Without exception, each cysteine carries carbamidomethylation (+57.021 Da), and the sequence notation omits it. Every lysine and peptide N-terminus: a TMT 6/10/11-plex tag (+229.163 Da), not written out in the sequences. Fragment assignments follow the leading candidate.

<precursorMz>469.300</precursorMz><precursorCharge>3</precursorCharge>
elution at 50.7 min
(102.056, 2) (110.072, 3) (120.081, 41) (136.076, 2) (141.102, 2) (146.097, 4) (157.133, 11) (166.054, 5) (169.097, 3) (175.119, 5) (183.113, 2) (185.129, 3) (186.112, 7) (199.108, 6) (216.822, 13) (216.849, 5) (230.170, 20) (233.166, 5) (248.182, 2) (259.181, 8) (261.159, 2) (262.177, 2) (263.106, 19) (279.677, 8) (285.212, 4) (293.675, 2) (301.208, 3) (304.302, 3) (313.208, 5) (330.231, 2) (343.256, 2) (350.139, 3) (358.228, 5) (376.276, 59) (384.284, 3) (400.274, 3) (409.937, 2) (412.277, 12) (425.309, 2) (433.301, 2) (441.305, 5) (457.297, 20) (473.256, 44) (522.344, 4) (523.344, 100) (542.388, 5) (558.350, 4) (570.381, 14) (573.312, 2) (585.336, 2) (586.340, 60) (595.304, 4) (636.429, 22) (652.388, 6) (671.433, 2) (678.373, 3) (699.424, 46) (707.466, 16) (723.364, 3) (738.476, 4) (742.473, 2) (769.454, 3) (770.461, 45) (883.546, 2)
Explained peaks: imm F (120.081), internal-LA-CO (157.133), internal-LA (185.129), tag ion (230.170), internal-IF-CO (233.166), internal-IF (261.159), y2^2 (262.177), a1 (330.231), b1 (358.228), y1 (376.276), b2 (473.256), y2 (523.344), a3 (558.350), b3 (586.340), y3 (636.429), a4 (671.433), b4 (699.424), y4 (707.466), b5 (770.461), b6 (883.546)
Candidate peptides:
* QDILAIFK	firm, 99%
Mods: only the fixed ones
Chemical formula: C61[13C]8H114N12[15N]2O16
Monoisotopic mass: 1404.8746 Da
Backbone bonds with an ion: 7 of 7
Neutral mass: 1404.878 Da

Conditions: The sample was sourced from Rattus norvegicus. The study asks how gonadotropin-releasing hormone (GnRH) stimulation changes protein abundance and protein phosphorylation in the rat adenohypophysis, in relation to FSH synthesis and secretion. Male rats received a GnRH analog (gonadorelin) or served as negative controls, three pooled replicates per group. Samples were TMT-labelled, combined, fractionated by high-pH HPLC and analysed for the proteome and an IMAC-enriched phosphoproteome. Enzyme used for proteolysis: trypsin. Fragment spectra were generated by HCD and measured on Q Exactive HF.